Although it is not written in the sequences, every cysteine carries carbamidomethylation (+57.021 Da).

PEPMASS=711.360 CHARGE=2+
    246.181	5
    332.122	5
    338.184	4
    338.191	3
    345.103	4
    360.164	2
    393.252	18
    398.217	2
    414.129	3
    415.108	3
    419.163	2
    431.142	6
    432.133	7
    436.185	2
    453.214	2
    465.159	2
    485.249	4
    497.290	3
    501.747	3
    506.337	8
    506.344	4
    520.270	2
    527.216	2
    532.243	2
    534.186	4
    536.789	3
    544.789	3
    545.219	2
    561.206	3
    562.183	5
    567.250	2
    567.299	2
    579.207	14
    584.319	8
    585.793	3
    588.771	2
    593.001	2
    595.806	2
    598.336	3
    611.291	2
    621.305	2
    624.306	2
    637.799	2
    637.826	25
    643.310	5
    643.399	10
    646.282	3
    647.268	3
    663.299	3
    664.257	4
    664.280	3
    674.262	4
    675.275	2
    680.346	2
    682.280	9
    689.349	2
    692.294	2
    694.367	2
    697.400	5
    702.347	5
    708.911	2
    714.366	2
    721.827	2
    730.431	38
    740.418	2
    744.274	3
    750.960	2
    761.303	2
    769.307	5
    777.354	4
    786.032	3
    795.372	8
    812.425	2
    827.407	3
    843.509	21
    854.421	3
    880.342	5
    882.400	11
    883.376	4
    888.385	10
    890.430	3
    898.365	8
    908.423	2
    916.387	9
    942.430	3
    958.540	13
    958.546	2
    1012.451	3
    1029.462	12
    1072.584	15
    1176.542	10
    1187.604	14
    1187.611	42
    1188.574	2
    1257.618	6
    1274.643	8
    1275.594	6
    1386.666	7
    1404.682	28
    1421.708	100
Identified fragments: 246.181: y(2), 332.122: b(3)-H2O, 338.184: internal LSH, 393.252: y(3), 453.214: internal DLSH, 485.249: internal SHIF, 497.290: internal HIFV, 506.337: y(4), 536.789: y(9) 2+, 562.183: b(5)-NH3, 579.207: b(5), 585.793: y(10)-NH3 2+, 588.771: b(10) 2+, 637.826: y(11) 2+, 643.399: y(5), 675.275: b(6)-NH3, 692.294: b(6), 702.347: precursor-H2O 2+, 730.431: y(6), 761.303: b(7)-H2O, 843.509: y(7), 888.385: a(8), 898.365: b(8)-H2O, 916.387: b(8), 958.540: y(8), 1012.451: b(9)-NH3, 1029.462: b(9), 1072.584: y(9), 1176.542: b(10), 1187.604: y(10), 1257.618: y(11)-NH3, 1274.643: y(11), 1275.594: b(11), 1421.708: precursor
ID: FSDNDLSHIFVK
Reliability: 0.99
Competing matches: none found
Modified residues: none
Chemical formula: C65H96N16O20
Explained intensity: 58%
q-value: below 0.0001
From protein: Deoxyribose-phosphate aldolase (deoC, A0A3M7TKE4)
Residues: 162-173
Species: Chryseobacterium nematophagum

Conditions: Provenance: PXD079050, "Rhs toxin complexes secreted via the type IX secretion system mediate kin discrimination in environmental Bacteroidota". Organism: Chryseobacterium nematophagum. Sample details: material: culture supernatant (secreted proteins); time: overnight culture; extract: TCA precipitation. Proteolysis was carried out with trypsin. Acquired on timsTOF HT.